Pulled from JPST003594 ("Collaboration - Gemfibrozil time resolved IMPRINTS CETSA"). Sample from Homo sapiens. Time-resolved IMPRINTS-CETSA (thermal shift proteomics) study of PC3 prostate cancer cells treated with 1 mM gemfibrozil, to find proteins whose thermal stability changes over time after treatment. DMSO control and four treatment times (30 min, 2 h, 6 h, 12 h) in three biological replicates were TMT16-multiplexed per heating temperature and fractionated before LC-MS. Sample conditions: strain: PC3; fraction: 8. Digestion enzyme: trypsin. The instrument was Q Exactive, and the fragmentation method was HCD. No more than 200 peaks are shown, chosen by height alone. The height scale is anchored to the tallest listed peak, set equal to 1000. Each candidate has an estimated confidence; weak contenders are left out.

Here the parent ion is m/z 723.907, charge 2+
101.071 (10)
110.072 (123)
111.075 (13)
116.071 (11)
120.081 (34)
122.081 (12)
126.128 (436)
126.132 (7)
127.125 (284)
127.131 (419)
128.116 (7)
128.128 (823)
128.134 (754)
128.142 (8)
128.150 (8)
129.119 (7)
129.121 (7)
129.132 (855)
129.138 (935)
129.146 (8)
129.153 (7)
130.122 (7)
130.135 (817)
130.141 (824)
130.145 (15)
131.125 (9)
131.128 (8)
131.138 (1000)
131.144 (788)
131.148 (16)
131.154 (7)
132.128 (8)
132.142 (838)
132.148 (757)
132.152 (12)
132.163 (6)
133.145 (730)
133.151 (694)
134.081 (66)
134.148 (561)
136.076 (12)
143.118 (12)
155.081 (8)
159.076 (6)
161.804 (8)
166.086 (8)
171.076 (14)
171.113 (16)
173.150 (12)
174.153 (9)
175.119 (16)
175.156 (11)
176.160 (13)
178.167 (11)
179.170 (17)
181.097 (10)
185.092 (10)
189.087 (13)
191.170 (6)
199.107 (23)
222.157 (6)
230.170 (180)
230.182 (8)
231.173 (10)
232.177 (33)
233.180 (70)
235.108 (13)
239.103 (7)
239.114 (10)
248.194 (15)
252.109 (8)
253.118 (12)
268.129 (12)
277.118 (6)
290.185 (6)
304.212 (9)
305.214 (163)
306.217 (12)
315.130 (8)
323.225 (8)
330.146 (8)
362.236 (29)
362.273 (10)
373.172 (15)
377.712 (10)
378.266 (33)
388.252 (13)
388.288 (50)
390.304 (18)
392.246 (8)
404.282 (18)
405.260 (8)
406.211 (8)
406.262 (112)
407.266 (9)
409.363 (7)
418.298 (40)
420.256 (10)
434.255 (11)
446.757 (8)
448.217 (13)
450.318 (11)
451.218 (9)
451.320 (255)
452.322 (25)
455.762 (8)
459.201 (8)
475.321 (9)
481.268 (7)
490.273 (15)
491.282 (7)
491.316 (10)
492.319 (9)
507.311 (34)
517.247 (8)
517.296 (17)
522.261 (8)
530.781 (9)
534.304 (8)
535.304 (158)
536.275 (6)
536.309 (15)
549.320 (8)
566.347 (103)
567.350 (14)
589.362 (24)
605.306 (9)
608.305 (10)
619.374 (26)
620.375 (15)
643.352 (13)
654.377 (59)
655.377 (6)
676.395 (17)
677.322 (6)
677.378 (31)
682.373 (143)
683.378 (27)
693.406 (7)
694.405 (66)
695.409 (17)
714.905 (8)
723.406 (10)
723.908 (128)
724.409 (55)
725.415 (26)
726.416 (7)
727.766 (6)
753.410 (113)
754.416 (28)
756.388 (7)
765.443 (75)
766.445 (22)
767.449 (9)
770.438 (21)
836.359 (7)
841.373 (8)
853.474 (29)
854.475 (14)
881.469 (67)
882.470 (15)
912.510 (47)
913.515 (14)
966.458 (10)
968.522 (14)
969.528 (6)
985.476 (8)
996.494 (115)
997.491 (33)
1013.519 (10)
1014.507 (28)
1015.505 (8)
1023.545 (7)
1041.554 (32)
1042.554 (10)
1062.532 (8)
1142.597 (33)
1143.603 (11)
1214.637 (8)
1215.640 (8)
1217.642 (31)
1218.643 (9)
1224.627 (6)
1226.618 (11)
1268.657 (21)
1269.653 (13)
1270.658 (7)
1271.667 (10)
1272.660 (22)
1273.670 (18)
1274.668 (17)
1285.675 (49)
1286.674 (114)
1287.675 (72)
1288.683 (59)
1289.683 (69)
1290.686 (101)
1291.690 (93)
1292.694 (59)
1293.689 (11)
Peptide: [TMTpro]-TEFAQDK[TMTpro], near certain, 99%
Calculated mass: 1445.8011 Da | Share of listed intensity explained: 85% | Order not fixed by the main ion series: none
Peak labels: {"131.14": "reporter", "129.14": "reporter", "129.13": "reporter", "132.14": "reporter", "130.14": "reporter", "128.13": "reporter", "130.14": "reporter", "131.14": "reporter", "132.15": "reporter", "128.13": "reporter", "133.15": "reporter", "133.15": "reporter", "134.15": "reporter", "126.13": "reporter", "127.13": "reporter", "127.13": "reporter", "451.32": "y(1)", "305.21": "whole tag", "535.30": "b(2)", "682.37": "b(3)", "723.91": "precursor 2+", "996.49": "b(6)", "753.41": "b(4)", "406.26": "b(1)", "566.35": "y(2)", "765.44": "y(4)", "881.47": "b(5)", "694.41": "y(3)", "654.38": "a(3)", "724.41": "precursor 2+ iso1", "912.51": "y(5)", "120.08": "imm. F", "507.31": "a(2)", "378.27": "a(1)", "997.49": "b(6) iso1", "1041.55": "y(6)", "677.38": "y(3)-NH3", "853.47": "a(5)", "754.42": "b(4) iso1", "683.38": "b(3) iso1", "725.42": "a(4)", "452.32": "y(1) iso1", "766.45": "y(4) iso1", "517.30": "b(2)-H2O", "676.40": "y(3)-H2O", "695.41": "y(3) iso1", "131.15": "reporter", "536.31": "b(2) iso1", "882.47": "b(5) iso1", "130.15": "reporter", "854.48": "a(5) iso1", "567.35": "y(2) iso1", "913.52": "y(5) iso1", "132.15": "reporter", "306.22": "whole tag iso1", "1042.55": "y(6) iso1", "101.07": "imm. Q", "767.45": "y(4) iso2", "407.27": "b(1) iso1", "315.13": "int. AQD", "128.14": "reporter", "549.32": "y(2)-NH3", "129.15": "reporter", "714.91": "precursor-H2O 2+", "726.42": "a(4) iso1", "126.13": "reporter", "1023.55": "y(6)-H2O", "277.12": "int. EF", "655.38": "a(3) iso1"}